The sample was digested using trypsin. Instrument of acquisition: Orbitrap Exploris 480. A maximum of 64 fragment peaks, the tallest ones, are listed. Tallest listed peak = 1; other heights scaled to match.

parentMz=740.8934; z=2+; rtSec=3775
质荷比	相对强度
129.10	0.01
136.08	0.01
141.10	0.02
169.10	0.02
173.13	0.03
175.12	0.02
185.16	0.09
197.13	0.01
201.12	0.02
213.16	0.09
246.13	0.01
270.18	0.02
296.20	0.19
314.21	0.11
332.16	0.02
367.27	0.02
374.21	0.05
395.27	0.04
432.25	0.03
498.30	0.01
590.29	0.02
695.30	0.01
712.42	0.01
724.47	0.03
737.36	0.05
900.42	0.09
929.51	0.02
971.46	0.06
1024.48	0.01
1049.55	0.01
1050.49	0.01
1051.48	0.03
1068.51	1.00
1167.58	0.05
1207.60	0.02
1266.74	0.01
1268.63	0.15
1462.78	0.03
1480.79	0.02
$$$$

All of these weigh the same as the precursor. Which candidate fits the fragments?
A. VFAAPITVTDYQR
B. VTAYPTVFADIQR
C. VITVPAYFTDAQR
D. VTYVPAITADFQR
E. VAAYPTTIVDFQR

Option: C; peptide: VITVPAYFTDAQR. Matched b and y ions by option: 1 for A, 2 for B, 11 for C, 3 for D and 1 for E.

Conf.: 99%
Fragment matches: 175.12 y1; 374.21 y3; 590.29 y5; 737.36 y6; 900.42 y7; 971.46 y8; 1068.51 y9; 1167.58 y10; 1268.63 y11; 213.16 b2; 314.21 b3; 1050.49 y9-H2O; 1051.48 y9-NH3; 296.20 b3-H2O; 395.27 b4-H2O; 185.16 a2; 141.10 PA-CO internal; 169.10 PA internal; 173.13 TV-CO internal; 197.13 VP internal; 201.12 TV internal; 332.16 PAY internal; 695.30 PAYFTD internal; 136.08 imm(Y)